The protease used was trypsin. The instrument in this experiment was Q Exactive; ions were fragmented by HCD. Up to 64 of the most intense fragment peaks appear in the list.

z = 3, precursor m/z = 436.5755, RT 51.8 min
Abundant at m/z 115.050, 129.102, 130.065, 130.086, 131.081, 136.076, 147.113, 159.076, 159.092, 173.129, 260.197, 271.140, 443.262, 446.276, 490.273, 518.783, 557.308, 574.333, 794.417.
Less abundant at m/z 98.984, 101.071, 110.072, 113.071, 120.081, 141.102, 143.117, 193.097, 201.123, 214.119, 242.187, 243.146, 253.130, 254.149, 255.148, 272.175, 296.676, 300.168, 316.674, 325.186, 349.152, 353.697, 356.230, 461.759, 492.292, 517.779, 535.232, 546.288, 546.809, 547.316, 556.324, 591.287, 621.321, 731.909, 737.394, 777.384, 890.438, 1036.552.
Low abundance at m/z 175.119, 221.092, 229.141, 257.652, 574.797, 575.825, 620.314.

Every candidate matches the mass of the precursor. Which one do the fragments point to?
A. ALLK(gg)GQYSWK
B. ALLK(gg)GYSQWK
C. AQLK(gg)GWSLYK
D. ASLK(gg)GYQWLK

Option D.

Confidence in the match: very high
Marked peaks: 147.113 is y1, 260.197 is y2, 446.276 is y3, 574.333 is y4, 737.394 is y5, 794.417 is y6, 1036.552 is y7, 518.783 is y7++, 159.076 is b2, 257.652 is b4++, 129.102 is y1-H2O, 130.086 is y1-NH3, 242.187 is y2-H2O, 556.324 is y4-H2O, 557.308 is y4-NH3, 777.384 is y6-NH3, 254.149 is b3-H2O, 131.081 is a2, 173.129 is int. SL-CO, 193.097 is int. GY-CO, 201.123 is int. SL, 221.092 is int. GY, 300.168 is int. K(gg)G, 349.152 is int. GYQ, 356.230 is int. LK(gg), 443.262 is int. SLK(gg), 535.232 is int. GYQW, 591.287 is int. K(gg)GYQ, 101.071 is imm. Q, 136.076 is imm. Y, 159.092 is imm. W